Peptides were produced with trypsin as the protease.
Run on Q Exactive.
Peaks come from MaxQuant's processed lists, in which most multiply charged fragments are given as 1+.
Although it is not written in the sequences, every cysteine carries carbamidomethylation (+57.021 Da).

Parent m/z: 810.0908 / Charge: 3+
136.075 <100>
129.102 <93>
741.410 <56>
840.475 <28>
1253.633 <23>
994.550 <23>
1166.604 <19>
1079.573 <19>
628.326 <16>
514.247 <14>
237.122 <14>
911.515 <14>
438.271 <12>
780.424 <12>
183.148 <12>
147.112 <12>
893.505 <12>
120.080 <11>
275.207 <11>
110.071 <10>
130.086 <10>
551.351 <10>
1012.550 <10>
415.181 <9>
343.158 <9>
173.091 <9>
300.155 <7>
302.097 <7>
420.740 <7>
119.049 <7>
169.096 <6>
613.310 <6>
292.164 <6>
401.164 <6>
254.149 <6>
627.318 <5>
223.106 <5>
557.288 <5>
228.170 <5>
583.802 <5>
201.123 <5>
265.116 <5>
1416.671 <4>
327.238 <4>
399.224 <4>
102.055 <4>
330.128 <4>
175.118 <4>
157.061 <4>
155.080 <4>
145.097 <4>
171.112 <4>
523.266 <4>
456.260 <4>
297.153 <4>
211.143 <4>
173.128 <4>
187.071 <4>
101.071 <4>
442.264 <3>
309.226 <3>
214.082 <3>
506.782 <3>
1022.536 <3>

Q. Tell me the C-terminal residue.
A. The residue is lysine (K).

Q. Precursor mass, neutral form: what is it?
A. 2427.251 Da. Working: subtract the proton mass 1.00728 from the m/z, then multiply by 3.

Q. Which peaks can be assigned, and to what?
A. y1 (147.112), y2 (275.207), y3 (438.271), y4 (551.351), y6 (780.424), y7 (893.505), y8 (1022.536), y9 (1079.573), y10 (1166.604), y10²⁺ (583.802), y11 (1253.633), y11²⁺ (627.318), y12 (1416.671), b2 (228.170), b3 (327.238), b4 (442.264), b5 (557.288), b6 (628.326), b7 (741.410), b8 (840.475), b8²⁺ (420.740), b9 (911.515), b9²⁺ (456.260), b10 (1012.550), b10²⁺ (506.782), y1-H2O (129.102), y1-NH3 (130.086), b2-NH3 (211.143), b3-H2O (309.226), b10-H2O (994.550), AT-CO internal (145.097), AT-H2O internal (155.080), VA internal (171.112), AT internal (173.091), DA internal (187.071), TY-CO internal (237.122), TY internal (265.116), YK internal (292.164), DAL internal (300.155), DDA internal (302.097), VDD internal (330.128), IND internal (343.158), DALV internal (399.224), VDDA internal (401.164), DDAL internal (415.181), Imm-E (102.055), Imm-Y (136.075)

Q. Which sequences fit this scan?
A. KVVDDALVATYSSGEINDIYKK
ID confidence: confident
Could also be: none in contention

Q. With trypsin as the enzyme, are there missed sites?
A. 2: after K1 and K21.